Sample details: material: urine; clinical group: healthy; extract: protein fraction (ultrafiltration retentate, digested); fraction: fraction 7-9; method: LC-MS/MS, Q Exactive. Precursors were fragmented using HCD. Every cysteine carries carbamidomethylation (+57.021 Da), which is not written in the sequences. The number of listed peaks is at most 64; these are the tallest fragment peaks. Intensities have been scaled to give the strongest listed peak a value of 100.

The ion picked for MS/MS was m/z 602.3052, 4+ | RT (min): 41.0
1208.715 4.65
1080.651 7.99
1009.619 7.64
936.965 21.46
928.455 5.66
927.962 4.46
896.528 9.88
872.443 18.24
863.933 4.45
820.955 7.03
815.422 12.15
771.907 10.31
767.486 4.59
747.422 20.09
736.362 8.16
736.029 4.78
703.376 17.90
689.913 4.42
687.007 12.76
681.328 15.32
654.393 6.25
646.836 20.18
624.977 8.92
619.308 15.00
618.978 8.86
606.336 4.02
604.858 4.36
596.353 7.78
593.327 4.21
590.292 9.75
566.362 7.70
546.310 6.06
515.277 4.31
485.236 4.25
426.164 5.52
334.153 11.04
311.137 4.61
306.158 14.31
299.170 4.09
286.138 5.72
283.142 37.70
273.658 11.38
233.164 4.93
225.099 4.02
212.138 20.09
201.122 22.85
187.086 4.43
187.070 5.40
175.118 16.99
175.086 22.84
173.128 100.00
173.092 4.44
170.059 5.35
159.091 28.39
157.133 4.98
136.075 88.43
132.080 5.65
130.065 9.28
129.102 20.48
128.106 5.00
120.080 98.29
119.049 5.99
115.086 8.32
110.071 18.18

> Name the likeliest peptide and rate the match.
* SLFWENSHLLVNSFADNTRR (confident)

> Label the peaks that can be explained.
173.128 -> a2, 120.080 -> immonium F, 159.091 -> immonium W, 201.122 -> b2, 936.965 -> y16²⁺, 646.836 -> y11²⁺, 872.443 -> y15²⁺, 110.071 -> immonium H, 703.376 -> y12²⁺, 175.118 -> y1, 306.158 -> int. FW-CO, 687.007 -> y17³⁺, 815.422 -> y14²⁺, 273.658 -> y4²⁺, 334.153 -> int. FW, 771.907 -> y13²⁺, 590.292 -> y10²⁺, 624.977 -> y16³⁺, 736.362 -> y18³⁺ M+1, 546.310 -> y4, 928.455 -> y16-NH3²⁺, 187.070 -> int. AD, 736.029 -> y18³⁺, 927.962 -> y16-H2O²⁺, 863.933 -> y15-NH3²⁺, 225.099 -> int. SH

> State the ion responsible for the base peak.
That's a2 at m/z 173.128, in other words the first 2 residues (SL), charge 1+, minus CO.

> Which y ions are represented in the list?
y1, y4, y10, y11, y12, y13, y14, y15, y16, y17 and y18.

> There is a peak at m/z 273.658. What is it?
mz=273.658; ion=y4²⁺; description=the last 4 residues (NTRR), charge 2+